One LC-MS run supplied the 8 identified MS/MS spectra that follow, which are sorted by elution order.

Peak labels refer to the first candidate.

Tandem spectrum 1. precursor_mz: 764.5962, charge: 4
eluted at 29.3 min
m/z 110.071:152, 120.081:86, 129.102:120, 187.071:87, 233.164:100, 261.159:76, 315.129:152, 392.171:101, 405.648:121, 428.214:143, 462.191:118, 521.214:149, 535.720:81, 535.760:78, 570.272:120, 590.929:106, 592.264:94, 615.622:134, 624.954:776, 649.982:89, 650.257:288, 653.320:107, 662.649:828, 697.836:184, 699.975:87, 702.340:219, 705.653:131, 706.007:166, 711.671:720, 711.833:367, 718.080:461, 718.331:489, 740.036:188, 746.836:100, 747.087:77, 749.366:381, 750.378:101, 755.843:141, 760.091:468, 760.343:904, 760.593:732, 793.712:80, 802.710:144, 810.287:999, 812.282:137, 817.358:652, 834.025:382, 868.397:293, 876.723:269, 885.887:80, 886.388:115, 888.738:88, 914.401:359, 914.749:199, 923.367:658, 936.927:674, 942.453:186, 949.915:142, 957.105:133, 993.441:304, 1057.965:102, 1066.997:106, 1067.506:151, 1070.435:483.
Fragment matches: 810.287: y_6+ | 760.343: precursor-NH3++++ | 662.649: b_20+++ | 624.954: b_19+++ | 760.593: precursor-NH3++++ iso1 | 711.671: b_21+++ | 936.927: b_19++ | 923.367: y_7+ | 817.358: y_13++ | 718.331: y_26++++ iso1 | 1070.435: y_8+ | 760.091: precursor-H2O++++ | 718.080: y_26++++ | 834.025: y_22+++ | 749.366: b_22+++ | 711.833: b_15++ | 914.401: y_15++ | 993.441: y_17++ | 868.397: b_18++ | 650.257: y_5+ | 876.723: y_23+++ | 942.453: b_10+ | 110.071: Imm-H | 315.129: b_4+ | 1067.506: b_21++ iso1 | 521.214: y_4+ | 802.710: b_23+++ | 428.214: b_5+ | 949.915: y_16++ | 957.105: y_26+++ | 405.648: y_6++ | 570.272: b_12-H2O++ | 462.191: y_7++ | 886.388: y_14++ iso1 | 590.929: y_14+++ | 1066.997: b_21++ | 392.171: y_3+ | 233.164: internal-LF-CO | 746.836: y_27++++ | 592.264: y_9++ | 888.738: b_25+++ | 187.071: b_2+ | 120.081: Imm-F | 535.720: y_8++ | 885.887: y_14++ | 535.760: b_11++ | 747.087: y_27++++ iso1 | 261.159: internal-LF
Rank 1: ADGALKGEAEQSAGHPSEHLFIC(+57.02)EEC(+57.02)GR
Confidence: 0.99
Could also be: n/a

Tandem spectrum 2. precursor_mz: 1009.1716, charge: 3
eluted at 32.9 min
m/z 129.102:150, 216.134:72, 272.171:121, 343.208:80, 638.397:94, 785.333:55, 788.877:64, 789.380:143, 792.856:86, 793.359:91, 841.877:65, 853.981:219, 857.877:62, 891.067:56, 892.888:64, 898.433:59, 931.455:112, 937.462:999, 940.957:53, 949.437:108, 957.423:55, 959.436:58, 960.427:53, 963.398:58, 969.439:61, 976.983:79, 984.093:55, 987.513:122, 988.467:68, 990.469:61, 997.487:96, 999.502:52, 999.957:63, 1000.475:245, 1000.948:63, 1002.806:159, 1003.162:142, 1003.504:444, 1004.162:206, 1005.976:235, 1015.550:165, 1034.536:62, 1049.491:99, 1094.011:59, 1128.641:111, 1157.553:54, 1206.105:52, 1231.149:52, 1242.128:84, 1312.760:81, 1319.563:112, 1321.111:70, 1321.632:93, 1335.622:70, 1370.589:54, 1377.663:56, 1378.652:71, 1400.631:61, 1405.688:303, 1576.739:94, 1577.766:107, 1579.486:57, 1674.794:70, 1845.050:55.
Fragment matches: 937.462: y_26+++ | 1003.504: precursor-NH3+++ | 1405.688: y_26++ | 1005.976: b_19++ | 853.981: y_15++ | 1015.550: y_9+ | 1003.162: precursor-H2O+++ | 272.171: y_2+ | 1319.563: b_13+ | 1128.641: y_10+ | 949.437: b_18++ | 1049.491: b_20++ | 1321.632: y_24++ | 793.359: b_15++ iso1 | 792.856: b_15++ | 1312.760: y_12+ | 216.134: b_2+ | 1321.111: b_25++ | 892.888: b_17++ | 959.436: b_9+ | 1377.663: b_26++ | 1206.105: y_22++
Rank 1: SKPAC(+57.02)ASQEGSTDHKEALLSNTQSLLPR
Confidence: 0.90
Could also be: n/a

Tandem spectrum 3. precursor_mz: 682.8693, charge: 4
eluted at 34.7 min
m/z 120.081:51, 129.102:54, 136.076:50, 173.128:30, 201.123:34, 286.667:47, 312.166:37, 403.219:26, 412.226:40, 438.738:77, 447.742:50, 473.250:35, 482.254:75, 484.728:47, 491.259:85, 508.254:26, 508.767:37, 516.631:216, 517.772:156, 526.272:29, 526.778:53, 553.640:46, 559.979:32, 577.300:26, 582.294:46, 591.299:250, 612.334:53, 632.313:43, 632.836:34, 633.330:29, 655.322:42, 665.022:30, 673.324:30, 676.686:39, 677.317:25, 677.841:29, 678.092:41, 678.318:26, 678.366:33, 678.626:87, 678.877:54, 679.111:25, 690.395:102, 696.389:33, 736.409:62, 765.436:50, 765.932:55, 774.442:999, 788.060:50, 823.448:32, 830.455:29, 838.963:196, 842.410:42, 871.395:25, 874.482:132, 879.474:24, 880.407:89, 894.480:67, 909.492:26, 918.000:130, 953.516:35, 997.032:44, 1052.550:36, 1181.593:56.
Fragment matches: 774.442: y_15++ | 591.299: b_13++ | 516.631: y_15+++ | 838.963: y_16++ | 517.772: b_12-H2O++ | 874.482: y_17++ | 918.000: y_18++ | 690.395: y_13++ | 491.259: b_11++ | 438.738: b_10-H2O++ | 482.254: b_11-H2O++ | 894.480: b_10+ | 736.409: b_8+ | 1181.593: b_13+ | 765.932: y_15-NH3++ | 526.778: b_12++ | 612.334: y_18+++ | 447.742: b_10++ | 765.436: y_15-H2O++ | 286.667: y_5++ | 582.294: b_13-H2O++ | 997.032: y_20++ | 412.226: b_9++ | 312.166: b_7++ | 1052.550: b_12+ | 953.516: y_19++ | 201.123: internal-LS | 678.366: precursor-H2O++++ | 823.448: b_9+ | 173.128: internal-LS-CO | 665.022: y_20+++ | 526.272: b_6+ | 830.455: y_16-NH3++ | 909.492: y_18-NH3++ | 403.219: b_9-H2O++
Rank 1: GRPAGSPLSASAEPAPLAAAIRDSRPGR
Confidence: 0.90
Could also be: n/a

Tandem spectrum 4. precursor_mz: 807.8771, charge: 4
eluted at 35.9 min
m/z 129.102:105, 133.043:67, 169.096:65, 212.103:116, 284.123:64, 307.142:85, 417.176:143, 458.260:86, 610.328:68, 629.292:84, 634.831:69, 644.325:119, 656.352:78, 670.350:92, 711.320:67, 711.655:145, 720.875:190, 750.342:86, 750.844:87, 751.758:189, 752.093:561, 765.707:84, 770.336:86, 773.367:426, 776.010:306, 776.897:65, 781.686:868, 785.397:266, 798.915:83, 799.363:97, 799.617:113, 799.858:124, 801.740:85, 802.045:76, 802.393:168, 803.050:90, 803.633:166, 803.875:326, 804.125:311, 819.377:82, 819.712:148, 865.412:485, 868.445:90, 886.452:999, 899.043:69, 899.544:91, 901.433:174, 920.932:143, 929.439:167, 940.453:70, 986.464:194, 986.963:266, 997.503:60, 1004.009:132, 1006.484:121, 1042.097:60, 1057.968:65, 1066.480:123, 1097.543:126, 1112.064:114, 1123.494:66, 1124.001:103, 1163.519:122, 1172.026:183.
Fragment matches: 886.452: b_8+ | 781.686: y_19+++ | 865.412: y_14++ | 773.367: b_7+ | 785.397: y_13++ | 986.963: y_16++ iso1 | 986.464: y_16++ | 720.875: y_12++ | 1172.026: y_19++ | 929.439: y_15++ | 819.712: y_20+++ iso1 | 711.655: y_17+++ iso1 | 920.932: y_15-NH3++ | 1097.543: b_10+ | 1066.480: y_17++ | 1163.519: y_19-NH3++ | 644.325: b_6+ | 212.103: internal-PN | 129.102: y_1-H2O+ | 1124.001: y_18++ iso1 | 670.350: y_11++ | 868.445: b_8-H2O+ | 750.844: b_13++ iso1 | 750.342: b_13++ | 458.260: b_4+ | 307.142: y_2+ | 629.292: b_11++ | 819.377: y_20+++ | 656.352: y_5+ | 634.831: y_10++ | 133.043: Imm-C(cam) | 711.320: y_17+++ | 1123.494: y_18++ | 1057.968: y_17-NH3++
Rank 1: KTDIGEELPNC(+57.02)NQC(+57.02)ETAFSQHLHLVC(+57.02)K
Confidence: 0.99
Could also be: n/a

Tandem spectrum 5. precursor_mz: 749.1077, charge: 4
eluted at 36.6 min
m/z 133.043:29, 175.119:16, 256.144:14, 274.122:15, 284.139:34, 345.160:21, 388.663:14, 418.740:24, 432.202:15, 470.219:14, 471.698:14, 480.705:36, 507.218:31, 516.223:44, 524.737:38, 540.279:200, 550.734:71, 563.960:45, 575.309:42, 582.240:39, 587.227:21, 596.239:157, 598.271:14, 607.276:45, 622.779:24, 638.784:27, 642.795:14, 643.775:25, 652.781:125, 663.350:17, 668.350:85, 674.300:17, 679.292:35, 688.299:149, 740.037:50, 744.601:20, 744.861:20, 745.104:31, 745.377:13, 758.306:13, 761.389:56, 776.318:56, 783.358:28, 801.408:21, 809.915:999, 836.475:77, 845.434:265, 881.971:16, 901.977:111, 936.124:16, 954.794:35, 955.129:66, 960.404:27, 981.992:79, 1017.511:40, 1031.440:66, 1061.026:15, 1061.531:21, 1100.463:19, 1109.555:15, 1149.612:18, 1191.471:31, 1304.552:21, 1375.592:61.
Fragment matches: 809.915: y_15++ | 845.434: y_16++ | 540.279: y_15+++ | 596.239: b_11++ | 688.299: b_13++ | 652.781: b_12++ | 901.977: y_17++ | 668.350: y_13++ | 981.992: y_18++ | 836.475: y_9+ | 1031.440: b_10+ | 955.129: y_27+++ iso1 | 1375.592: b_13+ | 761.389: y_14++ | 776.318: b_7+ | 740.037: y_21+++ | 563.960: y_16+++ | 516.223: b_10++ | 575.309: y_12++ | 1017.511: y_19++ | 480.705: b_9++ | 679.292: b_13-H2O++ | 954.794: y_27+++ | 284.139: internal-PW | 1191.471: b_11+ | 507.218: b_10-H2O++ | 133.043: Imm-C(cam) | 783.358: internal-PWWGQQ | 960.404: b_9+ | 643.775: b_12-H2O++ | 418.740: y_9++ | 1061.531: y_20++ iso1 | 345.160: internal-AC(+57.02)L | 1304.552: b_12+ | 801.408: y_15-NH3++ | 744.601: precursor-H2O++++ | 1149.612: y_12+ | 175.119: y_1+ | 1061.026: y_20++ | 1109.555: y_21++ | 432.202: b_4+ | 274.122: internal-C(+57.02)L | 471.698: b_9-H2O++ | 388.663: b_7++ | 256.144: internal-PW-CO | 470.219: internal-PWW | 758.306: b_7-H2O+
Rank 1: MGSRPC(+57.02)SPSAC(+57.02)LAPWWGQQPGGPGPAKR
Confidence: 0.99
Could also be: n/a

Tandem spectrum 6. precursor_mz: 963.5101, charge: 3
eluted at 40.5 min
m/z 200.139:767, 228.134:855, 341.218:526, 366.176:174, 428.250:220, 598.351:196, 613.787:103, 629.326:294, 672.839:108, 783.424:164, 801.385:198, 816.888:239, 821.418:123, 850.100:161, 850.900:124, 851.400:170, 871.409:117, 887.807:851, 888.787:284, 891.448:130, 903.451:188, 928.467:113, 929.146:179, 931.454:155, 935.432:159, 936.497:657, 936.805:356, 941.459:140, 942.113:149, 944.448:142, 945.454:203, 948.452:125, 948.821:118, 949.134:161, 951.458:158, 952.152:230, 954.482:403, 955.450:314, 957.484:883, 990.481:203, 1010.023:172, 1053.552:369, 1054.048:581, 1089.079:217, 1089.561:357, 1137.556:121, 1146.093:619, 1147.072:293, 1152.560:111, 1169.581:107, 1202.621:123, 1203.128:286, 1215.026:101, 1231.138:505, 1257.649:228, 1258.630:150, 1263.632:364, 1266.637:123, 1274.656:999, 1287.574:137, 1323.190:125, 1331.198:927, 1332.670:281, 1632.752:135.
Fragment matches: 1274.656: y_25++ | 1331.198: y_26++ | 228.134: b_2+ | 200.139: a_2+ | 936.497: y_18++ | 1146.093: y_22++ | 1054.048: b_21-H2O++ | 341.218: b_3+ | 1231.138: y_24++ | 954.482: b_19-NH3++ | 1053.552: y_20++ | 1203.128: y_23++ iso1 | 428.250: b_4+ | 1089.079: y_21++ | 598.351: b_6+ | 1010.023: y_19++ | 783.424: b_8+ | 850.100: y_25+++ | 1202.621: y_23++ | 1137.556: y_22-NH3++
Rank 1: NILSGLNASFPLHNNTGSSTVTTSKSIK
Confidence: 0.90
Could also be: n/a

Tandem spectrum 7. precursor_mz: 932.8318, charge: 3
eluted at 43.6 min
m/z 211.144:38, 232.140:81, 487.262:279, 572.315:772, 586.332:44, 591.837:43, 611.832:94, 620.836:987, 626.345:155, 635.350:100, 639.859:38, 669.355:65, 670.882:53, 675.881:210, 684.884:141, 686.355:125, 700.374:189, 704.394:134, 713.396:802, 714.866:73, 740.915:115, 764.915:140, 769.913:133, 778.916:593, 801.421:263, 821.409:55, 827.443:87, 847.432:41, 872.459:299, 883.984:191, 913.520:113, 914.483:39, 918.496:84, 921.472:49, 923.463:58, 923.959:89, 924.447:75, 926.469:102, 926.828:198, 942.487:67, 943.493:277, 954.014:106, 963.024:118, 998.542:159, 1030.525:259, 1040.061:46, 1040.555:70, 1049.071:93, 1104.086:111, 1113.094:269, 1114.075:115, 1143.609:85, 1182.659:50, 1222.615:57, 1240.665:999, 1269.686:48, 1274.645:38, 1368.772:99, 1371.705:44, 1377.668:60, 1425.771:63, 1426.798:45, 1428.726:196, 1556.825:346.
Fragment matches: 1240.665: y_13+ | 620.836: y_13++ | 713.396: b_14++ | 572.315: y_6+ | 778.916: b_15++ | 1556.825: b_15+ | 872.459: y_9+ | 943.493: y_10+ | 1113.094: b_22++ | 801.421: y_8+ | 1030.525: y_11+ | 675.881: b_13-H2O++ | 926.828: precursor-H2O+++ | 1428.726: y_15+ | 883.984: b_17++ | 700.374: y_7+ | 998.542: b_20++ | 626.345: b_12-H2O++ | 684.884: b_13++ | 704.394: b_14-H2O++ | 769.913: b_15-H2O++ | 686.355: y_14++ | 963.024: b_19++ | 913.520: b_8+ | 1104.086: b_22-H2O++ | 954.014: b_19-H2O++ | 926.469: y_10-NH3+ | 635.350: b_12++ | 1368.772: b_13+ | 611.832: y_13-H2O++ | 1049.071: b_21++ | 827.443: b_16++ | 1143.609: y_12+ | 918.496: b_18-H2O++ | 232.140: y_2+ | 714.866: y_15++ | 1040.555: b_21-NH3++ | 942.487: y_20++ | 1182.659: b_11+ | 1269.686: b_12+ | 1040.061: b_21-H2O++ | 1371.705: y_14+ | 591.837: b_11++ | 211.144: internal-PL
Rank 1: FPLLARQSPATSVGMPLSAATQPGSVGR
Confidence: 0.99
Could also be: n/a

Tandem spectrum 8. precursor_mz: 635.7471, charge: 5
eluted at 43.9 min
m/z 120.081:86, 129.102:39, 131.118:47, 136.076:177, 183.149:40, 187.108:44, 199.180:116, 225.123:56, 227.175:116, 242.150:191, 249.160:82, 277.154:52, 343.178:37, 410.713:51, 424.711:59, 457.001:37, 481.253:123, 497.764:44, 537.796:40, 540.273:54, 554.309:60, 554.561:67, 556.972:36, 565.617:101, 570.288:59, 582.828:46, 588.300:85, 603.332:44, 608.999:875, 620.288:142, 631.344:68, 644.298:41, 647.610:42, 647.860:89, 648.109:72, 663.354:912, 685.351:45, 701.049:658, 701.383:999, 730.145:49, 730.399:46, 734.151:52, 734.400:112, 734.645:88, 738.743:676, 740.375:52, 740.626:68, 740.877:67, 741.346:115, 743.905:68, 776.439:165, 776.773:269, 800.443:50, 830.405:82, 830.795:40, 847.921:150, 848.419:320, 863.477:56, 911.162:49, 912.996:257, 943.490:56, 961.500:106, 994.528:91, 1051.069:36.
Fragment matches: 701.383: y_18+++ iso1 | 663.354: y_17+++ | 608.999: y_16+++ | 738.743: y_19+++ | 701.049: y_18+++ | 848.419: b_8+ | 776.773: y_20+++ iso1 | 912.996: y_16++ | 242.150: b_2+ | 136.076: Imm-Y | 776.439: y_20+++ | 199.180: internal-LL-CO | 227.175: internal-LL | 961.500: b_9+ | 994.528: y_17++ | 588.300: b_6+ | 830.405: b_8-H2O+ | 249.160: internal-YL-CO | 743.905: y_13++ | 570.288: b_6-H2O+ | 225.123: b_2-NH3+ | 943.490: b_9-H2O+ | 277.154: internal-YL | 800.443: y_14++ | 911.162: y_24+++ | 685.351: b_7+ | 830.795: y_21+++ | 1051.069: y_18++
Rank 1: LQTTSGPYLLIYPQLHLVRTPEGHGEVR
Confidence: 0.90
Could also be: n/a

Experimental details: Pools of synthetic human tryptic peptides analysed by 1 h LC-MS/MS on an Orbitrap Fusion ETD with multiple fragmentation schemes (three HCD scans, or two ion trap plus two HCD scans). Conditions of this sample: run type: standard. Tandem mass spectra were obtained by HCD. Sample: chemically synthesised peptides.